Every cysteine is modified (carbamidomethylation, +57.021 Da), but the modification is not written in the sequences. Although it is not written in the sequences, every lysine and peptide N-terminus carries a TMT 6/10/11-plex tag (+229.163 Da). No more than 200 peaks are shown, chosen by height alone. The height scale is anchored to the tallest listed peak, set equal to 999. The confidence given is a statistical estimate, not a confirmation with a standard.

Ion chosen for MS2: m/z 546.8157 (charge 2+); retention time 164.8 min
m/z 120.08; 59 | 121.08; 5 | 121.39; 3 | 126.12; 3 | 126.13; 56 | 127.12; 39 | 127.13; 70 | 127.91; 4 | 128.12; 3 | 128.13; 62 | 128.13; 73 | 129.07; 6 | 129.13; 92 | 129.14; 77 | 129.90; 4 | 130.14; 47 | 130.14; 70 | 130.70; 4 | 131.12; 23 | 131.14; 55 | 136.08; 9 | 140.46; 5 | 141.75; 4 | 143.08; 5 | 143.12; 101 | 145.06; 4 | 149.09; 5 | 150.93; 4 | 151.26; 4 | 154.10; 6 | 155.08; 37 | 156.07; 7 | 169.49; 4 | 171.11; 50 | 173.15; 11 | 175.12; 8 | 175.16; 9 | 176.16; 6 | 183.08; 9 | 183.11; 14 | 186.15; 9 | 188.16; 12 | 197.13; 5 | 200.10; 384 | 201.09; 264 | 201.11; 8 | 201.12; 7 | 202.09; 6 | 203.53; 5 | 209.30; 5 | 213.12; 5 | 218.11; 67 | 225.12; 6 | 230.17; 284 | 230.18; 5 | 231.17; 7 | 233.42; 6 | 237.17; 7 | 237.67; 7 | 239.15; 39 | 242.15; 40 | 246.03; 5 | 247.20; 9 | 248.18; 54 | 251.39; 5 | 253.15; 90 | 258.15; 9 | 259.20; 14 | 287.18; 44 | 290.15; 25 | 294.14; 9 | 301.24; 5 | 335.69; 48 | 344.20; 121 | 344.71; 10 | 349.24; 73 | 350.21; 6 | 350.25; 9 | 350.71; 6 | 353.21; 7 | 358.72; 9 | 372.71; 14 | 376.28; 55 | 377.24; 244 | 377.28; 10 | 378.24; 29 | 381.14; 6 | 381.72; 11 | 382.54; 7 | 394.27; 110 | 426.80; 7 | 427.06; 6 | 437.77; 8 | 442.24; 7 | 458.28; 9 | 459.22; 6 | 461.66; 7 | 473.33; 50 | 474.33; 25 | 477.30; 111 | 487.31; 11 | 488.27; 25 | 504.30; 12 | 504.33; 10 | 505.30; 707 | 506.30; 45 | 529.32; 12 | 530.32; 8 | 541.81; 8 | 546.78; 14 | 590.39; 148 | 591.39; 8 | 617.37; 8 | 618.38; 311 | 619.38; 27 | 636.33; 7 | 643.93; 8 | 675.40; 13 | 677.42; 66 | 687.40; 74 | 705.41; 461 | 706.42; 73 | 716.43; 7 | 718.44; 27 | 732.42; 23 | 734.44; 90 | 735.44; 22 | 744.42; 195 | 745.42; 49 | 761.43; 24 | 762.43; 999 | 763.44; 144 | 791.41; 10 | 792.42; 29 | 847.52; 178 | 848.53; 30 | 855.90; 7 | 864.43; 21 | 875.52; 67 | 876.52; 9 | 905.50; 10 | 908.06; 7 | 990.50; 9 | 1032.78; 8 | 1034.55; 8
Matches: {"FQLSGLQA": "very strong, 98%"}
Modified residues: only the fixed ones
Molecular formula: C47[13C]4H82N11[15N]O14
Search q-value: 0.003
Protein match: Pleckstrin homology domain-containing family J member 1 (PLEKHJ1, Q9NW61)
Protein positions: 142-149
Protein's organism: Homo sapiens
Measured neutral mass: 1091.617 Da
Order taken from the database: Q7-A8
Peaks accounted for: 218.11 y2, 377.24 b1, 505.30 b2, 618.38 b3, 705.41 b4, 762.43 b5, 875.52 b6, 200.10 y2-H2O, 201.09 y2-NH3, 488.27 b2-NH3, 687.40 b4-H2O, 744.42 b5-H2O, 349.24 a1, 477.30 a2, 590.39 a3, 677.42 a4, 734.44 a5, 847.52 a6, 143.12 internal GL-CO, 145.06 internal SG, 171.11 internal GL, 183.11 internal LS-H2O, 201.12 internal LS, 242.15 internal QL, 258.15 internal LSG, 120.08 immonium F, 230.17 whole tag, 126.12 tag reporter, 126.13 tag reporter, 127.12 tag reporter, 127.13 tag reporter, 128.12 tag reporter, 128.13 tag reporter, 128.13 tag reporter, 129.13 tag reporter, 129.14 tag reporter, 130.14 tag reporter, 130.14 tag reporter, 131.14 tag reporter, 121.08 immonium F isotope, 201.11 y2-H2O isotope, 202.09 y2-NH3 isotope, 231.17 whole tag isotope, 350.25 a1 isotope, 378.24 b1 isotope, 506.30 b2 isotope, 591.39 a3 isotope, 619.38 b3 isotope, 706.42 b4 isotope, 735.44 a5 isotope, 745.42 b5-H2O isotope, 763.44 b5 isotope, 848.53 a6 isotope, 876.52 b6 isotope

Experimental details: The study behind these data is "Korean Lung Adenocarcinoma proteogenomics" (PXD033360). The sample was prepared from Homo sapiens. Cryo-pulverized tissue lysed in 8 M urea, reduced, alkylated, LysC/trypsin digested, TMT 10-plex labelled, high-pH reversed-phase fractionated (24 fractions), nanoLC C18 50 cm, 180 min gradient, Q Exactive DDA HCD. Proteins were subjected to digestion with trypsin. Setup: Q Exactive, HCD.